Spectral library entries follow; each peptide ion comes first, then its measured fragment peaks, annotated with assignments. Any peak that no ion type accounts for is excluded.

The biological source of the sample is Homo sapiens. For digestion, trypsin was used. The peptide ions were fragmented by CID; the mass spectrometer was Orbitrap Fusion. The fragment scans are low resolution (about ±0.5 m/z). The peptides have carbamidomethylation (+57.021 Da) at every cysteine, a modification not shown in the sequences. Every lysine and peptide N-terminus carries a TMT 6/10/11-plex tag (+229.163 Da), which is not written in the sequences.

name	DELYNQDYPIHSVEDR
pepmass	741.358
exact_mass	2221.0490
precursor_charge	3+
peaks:
(558.73,100) "y(9)++"
(952.23,64) "y(8)"
(1024.80,56) "b(15)++"
(953.26,48) "y(8) iso1"
(605.27,47) "y(5)"
(477.07,33) "y(8)++"
(750.28,30) "b(4)"
(966.91,29) "b(14)++"
(587.34,29) "b(3)"
(1270.30,19) "b(8)"
(1271.31,19) "b(8) iso1"
(751.27,17) "b(4) iso1"
(371.90,16) "y(6)++"
(290.19,15) "y(2)"
(606.44,15) "y(5) iso1"
Assignment confidence: 0.99